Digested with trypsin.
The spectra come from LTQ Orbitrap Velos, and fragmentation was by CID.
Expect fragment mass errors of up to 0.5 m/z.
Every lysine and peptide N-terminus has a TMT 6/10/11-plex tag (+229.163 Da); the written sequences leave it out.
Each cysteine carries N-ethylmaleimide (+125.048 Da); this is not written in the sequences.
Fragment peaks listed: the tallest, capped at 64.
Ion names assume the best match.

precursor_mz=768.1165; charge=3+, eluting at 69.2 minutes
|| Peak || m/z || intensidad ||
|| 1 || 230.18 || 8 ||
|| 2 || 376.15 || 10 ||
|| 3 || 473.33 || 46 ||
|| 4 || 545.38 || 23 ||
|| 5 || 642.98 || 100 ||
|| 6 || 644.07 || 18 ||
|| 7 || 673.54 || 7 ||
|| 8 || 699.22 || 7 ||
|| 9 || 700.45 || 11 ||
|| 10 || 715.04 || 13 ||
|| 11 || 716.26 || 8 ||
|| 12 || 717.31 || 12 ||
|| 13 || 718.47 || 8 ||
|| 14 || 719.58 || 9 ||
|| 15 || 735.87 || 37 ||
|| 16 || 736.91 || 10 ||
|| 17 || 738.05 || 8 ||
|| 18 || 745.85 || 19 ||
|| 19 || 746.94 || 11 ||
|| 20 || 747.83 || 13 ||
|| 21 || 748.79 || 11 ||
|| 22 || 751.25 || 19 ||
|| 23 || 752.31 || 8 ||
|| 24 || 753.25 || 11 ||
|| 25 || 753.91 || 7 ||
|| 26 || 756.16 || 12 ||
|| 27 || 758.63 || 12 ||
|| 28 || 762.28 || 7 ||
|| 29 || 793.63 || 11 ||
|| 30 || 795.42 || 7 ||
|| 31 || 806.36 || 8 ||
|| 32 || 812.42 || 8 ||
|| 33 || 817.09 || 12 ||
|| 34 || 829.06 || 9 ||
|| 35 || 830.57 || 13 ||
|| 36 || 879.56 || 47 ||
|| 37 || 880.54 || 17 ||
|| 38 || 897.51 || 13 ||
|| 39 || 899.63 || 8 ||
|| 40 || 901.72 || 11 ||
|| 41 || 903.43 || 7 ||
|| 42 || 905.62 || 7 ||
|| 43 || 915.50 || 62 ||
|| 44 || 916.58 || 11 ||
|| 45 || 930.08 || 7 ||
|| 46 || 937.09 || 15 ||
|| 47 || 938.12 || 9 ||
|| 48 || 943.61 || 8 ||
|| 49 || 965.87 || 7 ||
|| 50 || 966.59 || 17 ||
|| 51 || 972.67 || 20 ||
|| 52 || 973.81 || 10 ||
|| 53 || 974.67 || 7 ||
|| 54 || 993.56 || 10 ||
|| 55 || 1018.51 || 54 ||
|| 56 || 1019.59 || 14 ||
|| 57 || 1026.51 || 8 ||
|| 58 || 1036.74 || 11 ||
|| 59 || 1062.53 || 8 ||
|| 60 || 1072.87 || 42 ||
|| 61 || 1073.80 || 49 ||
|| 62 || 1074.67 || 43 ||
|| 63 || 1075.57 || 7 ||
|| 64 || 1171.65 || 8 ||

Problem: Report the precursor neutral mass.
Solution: 2301.328 Da, i.e. (m/z − 1.00728) × 3.

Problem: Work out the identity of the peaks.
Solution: {"y1": 376.15, "y2": 473.33, "y3": 830.57, "y4": 943.61, "y5": 1171.65, "y6 2+": 642.98, "y7 2+": 700.45, "y9 2+": 793.63, "y10 2+": 829.06, "y11 2+": 879.56, "y12 2+": 937.09, "y13 2+": 993.56, "b3": 545.38, "b5": 717.31, "b7": 903.43, "b8": 1018.51, "b12 2+": 915.50, "y3-H2O": 812.42, "precursor-H2O 3+": 762.28, "b8 iso1": 1019.59}

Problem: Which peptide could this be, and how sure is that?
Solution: SLDTASVDLCIKPK (prob. 99%)

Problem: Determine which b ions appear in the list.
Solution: b3, b5, b7, b8 and b12.

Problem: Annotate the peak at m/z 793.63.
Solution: Peak m/z 793.63 -> y9 2+: the last 9 residues (SVDLCIKPK), charge 2+.

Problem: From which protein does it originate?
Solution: Trimethyllysine dioxygenase, mitochondrial (Tmlhe, Q91ZE0), residues 94 to 107.

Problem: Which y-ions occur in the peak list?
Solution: y1, y2, y3, y4, y5, y6, y7, y9, y10, y11, y12 and y13.